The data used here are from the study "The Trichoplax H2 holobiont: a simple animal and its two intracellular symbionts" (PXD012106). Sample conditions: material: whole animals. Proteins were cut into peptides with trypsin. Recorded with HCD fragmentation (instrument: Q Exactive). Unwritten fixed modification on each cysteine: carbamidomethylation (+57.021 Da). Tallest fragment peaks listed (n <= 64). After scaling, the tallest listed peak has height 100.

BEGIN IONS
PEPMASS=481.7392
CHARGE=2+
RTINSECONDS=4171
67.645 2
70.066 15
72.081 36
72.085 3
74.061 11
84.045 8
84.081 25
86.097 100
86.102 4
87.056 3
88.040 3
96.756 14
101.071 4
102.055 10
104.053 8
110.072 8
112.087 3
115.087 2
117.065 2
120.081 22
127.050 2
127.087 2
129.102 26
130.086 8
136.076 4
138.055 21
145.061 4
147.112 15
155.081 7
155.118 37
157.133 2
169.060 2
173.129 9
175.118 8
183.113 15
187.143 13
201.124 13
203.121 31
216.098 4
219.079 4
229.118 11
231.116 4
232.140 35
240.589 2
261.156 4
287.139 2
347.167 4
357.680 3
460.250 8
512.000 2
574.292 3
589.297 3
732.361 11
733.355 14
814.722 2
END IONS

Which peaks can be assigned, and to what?
175.118 [y1]; 232.140 [y2]; 347.167 [y3]; 460.250 [y4]; 574.292 [y5]; 732.361 [y7]; 231.116 [b2]; 357.680 [y7-H2O(2+)]; 203.121 [a2]; 201.124 [internal ID-CO]; 216.098 [internal TN]; 229.118 [internal ID]; 72.081 [immonium V]; 74.061 [immonium T]; 86.097 [immonium L/I]; 87.056 [immonium N]; 88.040 [immonium D]; 104.053 [immonium M]; 112.087 [immonium R-NH3]

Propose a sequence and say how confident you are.
#1 VMGTNIDGR (0.99)

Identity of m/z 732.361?
m/z 732.361 corresponds to y7, i.e. the last 7 residues (GTNIDGR), charge 1+.

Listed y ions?
y1, y2, y3, y4, y5 and y7.

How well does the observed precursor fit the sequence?
The theoretical m/z is 481.7398, which gives an error of -1.3 ppm.